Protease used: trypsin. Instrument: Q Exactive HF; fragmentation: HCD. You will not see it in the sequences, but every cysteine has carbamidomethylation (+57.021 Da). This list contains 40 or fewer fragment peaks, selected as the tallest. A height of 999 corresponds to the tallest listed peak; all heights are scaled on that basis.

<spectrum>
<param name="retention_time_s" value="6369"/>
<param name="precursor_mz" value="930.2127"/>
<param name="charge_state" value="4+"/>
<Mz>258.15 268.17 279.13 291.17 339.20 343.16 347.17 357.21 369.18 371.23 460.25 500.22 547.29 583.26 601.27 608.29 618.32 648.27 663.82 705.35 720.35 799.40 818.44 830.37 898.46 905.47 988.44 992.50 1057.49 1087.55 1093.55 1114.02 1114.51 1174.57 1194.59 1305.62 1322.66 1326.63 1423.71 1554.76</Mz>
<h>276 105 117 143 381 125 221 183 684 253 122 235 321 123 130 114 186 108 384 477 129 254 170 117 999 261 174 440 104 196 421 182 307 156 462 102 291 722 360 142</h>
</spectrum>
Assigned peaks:
y3 +GDR 347.17
y4 +L 460.25
y5 +S 547.29
y6 +A 618.32
y7 +S 705.35
y8 +L 818.44
y9 +S 905.47
y10 +S 992.50
y11 +T 1093.55
y12 +T 1194.59
y13 +Q 1322.66
y14 +T 1423.71
y15 +M 1554.76
y17^2 +IQ 898.46
y20^2 +RCD 1114.02
y13-17 1305.62
internal SLG 258.15
Peptide matches: {"QFLGLLLLCFQGTRCDIQMTQTTSSLSASLGDR": 0.90}
Elemental formula: C158H261N45O52S3
Calculated mass: 3716.8324 Da
Cleavages seen: 15 of 32
Measured neutral mass: 3716.822 Da
Specificity: one end was not made by the enzyme